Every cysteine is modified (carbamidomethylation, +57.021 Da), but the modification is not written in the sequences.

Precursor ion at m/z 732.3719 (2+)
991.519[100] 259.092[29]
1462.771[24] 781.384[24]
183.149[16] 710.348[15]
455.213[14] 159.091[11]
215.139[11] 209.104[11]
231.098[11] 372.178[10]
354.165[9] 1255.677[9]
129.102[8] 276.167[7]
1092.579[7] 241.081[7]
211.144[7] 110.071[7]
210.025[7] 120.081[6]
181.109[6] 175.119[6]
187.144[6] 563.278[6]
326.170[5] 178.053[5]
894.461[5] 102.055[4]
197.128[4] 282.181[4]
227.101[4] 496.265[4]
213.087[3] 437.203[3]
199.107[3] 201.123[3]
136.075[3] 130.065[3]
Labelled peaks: 175.12 y1 +R, 276.17 y2 +T, 563.28 y5 +SAE, 710.35 y6 +F, 781.38 y7 +A, 894.46 y8 +I, 991.52 y9 +P, 496.27 y9^2, 1092.58 y10 +T, 259.09 b2 +EE, 372.18 b3 +L, 241.08 b2-H2O, 354.17 b3-H2O, 455.21 b4-H2O, 102.06 a1, 231.10 a2, 183.15 int(PI-CO), 187.14 int(LT-CO), 197.13 int(LT-H2O), 199.11 int(TP), 211.14 int(PI), 215.14 int(LT), 282.18 int(PIA), 120.08 F immonium
Peptide call: EELTPIAFSAETR
Confidence in the match: 99%
PTMs: none
Chemical formula: C64H102N16O23
Monoisotopic mass: 1462.7304 Da
Precursor mass error: -0.8 ppm
Explained intensity: 74%
Backbone bonds with an ion: 9 of 12
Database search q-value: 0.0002
Order taken from the database: S9-E11

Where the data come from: Digest: trypsin. Instrument = Orbitrap Fusion. These are deconvoluted peaks, so an ion of higher charge, the precursor included, can appear at its 1+ m/z.